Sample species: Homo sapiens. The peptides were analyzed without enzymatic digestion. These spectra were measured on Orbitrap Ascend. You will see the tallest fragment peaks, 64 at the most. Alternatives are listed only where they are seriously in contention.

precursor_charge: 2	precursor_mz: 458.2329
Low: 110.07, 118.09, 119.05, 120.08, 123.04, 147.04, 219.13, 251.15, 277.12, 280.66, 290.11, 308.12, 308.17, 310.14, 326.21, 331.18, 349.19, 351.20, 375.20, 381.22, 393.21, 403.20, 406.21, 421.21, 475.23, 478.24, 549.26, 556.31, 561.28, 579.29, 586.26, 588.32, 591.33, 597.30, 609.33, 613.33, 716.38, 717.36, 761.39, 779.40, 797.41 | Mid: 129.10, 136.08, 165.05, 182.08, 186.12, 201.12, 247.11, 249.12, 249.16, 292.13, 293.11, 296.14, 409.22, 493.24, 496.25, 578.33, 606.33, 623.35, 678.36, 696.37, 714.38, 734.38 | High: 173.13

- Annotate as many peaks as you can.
  182.08,y1
310.14,y2
186.12,b2
349.19,b3
406.21,b4
493.24,b5
606.33,b6
734.38,b7
292.13,y2-18
293.11,y2-17
549.26,y5-18
421.21,y7-17(2+)
331.18,b3-18
475.23,b5-18
588.32,b6-18
716.38,b7-18
717.36,b7-17
578.33,a6
290.11,YGS-18 internal
308.12,YGS internal
136.08,Imm-Y

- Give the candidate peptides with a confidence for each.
  GKYGSIQY (near certain, 99%)
Likely interfering peptide: SLTGHISTV/2 at m/z 457.75, with y1 118.09, b2 201.12, y2 219.13, b5 496.25, y5 556.31, b6 609.33, y6 613.33, b7 696.37, y7 714.38, b8 797.41